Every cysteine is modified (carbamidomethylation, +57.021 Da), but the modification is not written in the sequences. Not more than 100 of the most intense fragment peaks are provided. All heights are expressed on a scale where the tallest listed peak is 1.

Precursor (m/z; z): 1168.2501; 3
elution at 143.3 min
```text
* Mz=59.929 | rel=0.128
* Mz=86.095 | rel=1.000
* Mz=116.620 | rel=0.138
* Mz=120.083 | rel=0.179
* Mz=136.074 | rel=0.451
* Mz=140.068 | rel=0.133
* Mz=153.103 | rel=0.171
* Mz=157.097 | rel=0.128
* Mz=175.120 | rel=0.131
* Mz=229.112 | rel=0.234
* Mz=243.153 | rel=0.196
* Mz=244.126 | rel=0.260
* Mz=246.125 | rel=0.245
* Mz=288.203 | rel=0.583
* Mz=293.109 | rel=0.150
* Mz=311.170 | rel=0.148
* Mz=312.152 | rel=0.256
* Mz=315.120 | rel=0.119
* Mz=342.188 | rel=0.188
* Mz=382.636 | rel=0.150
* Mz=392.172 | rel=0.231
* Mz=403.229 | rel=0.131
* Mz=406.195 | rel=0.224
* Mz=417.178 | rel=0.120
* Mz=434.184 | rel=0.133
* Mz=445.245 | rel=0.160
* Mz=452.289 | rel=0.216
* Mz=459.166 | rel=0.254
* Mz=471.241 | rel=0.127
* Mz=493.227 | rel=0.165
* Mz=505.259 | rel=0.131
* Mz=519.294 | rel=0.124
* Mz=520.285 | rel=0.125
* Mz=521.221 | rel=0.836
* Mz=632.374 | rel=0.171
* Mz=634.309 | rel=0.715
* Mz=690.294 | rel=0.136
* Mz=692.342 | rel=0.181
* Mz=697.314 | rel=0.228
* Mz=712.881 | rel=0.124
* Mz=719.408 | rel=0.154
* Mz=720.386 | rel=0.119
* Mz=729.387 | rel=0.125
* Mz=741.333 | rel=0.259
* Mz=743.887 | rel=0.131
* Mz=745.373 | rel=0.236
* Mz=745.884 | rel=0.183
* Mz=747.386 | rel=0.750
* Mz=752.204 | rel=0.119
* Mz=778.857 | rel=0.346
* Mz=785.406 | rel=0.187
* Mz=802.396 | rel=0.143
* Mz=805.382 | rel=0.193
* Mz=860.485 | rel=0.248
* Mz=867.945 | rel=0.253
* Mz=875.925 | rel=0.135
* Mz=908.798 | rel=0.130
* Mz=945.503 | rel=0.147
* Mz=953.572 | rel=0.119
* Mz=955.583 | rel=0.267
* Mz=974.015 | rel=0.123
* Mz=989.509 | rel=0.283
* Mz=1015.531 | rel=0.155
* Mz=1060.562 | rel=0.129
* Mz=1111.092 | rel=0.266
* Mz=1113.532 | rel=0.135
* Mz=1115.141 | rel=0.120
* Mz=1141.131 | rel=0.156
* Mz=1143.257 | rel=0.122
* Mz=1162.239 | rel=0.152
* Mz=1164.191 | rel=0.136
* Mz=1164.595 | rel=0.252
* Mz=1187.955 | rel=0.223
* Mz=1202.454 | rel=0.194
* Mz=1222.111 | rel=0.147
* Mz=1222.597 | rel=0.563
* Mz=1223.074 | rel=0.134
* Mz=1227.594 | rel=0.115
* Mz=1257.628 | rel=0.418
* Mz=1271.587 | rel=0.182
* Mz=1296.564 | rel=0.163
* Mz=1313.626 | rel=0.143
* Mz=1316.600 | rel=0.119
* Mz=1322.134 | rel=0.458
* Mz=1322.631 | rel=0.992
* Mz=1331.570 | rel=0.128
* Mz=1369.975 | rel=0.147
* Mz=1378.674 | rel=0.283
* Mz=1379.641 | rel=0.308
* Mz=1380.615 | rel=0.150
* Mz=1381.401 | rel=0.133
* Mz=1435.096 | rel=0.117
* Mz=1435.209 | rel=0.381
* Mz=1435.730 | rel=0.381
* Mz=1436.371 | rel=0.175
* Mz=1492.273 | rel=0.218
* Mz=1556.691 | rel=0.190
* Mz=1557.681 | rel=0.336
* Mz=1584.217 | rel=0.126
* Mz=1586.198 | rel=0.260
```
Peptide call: LDYEILLEADPDVLLVLGPMTDYFNIDDIR and a sodium ion in place of a proton (+21.982 Da), position not fixed by the fragments (40%)
Identified fragments:
86.10 → immonium L/I
120.08 → immonium F
136.07 → immonium Y
175.12 → y1
288.20 → y2
403.23 → y3
406.20 → internal YEI
493.23 → a4
521.22 → b4
634.31 → b5
729.39 → b6-H2O
741.33 → y12-H2O^2+
745.37 → y6
747.39 → b6
778.86 → y13^2+
860.49 → b7
875.93 → y15-H2O^2+
989.51 → b8
1060.56 → b9
1162.24 → prec-H2O^3+
1164.60 → y20^2+
1222.11 → y21^2+
1257.63 → y22^2+
1271.59 → y10
1313.63 → y23-NH3^2+
1322.13 → y23^2+
1322.63 → y23^2+ M+1
1378.67 → y24^2+
1435.21 → y25^2+
1556.69 → y13
1557.68 → y13 M+1

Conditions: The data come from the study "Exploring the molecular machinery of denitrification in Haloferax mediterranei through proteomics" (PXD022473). The sample was prepared from Haloferax mediterranei ATCC 33500. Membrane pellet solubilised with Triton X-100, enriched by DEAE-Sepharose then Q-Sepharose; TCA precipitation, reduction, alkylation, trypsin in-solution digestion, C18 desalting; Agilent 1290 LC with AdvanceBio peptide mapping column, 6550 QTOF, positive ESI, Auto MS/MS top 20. Conditions of this sample: strain: R-4 (ATCC 33500); material: membrane fraction (detergent micelles); genotype: wild type; treatment: anaerobic with 50 mM nitrate (denitrifying); time: 6 days anaerobic incubation; medium: 20% salt water with 0.5% yeast extract; extract: Triton X-100 solubilised membrane proteins; method: reversed-phase peptide LC, positive ESI QTOF, Auto MS/MS. Digestion: trypsin. The peptide ions were fragmented by CID.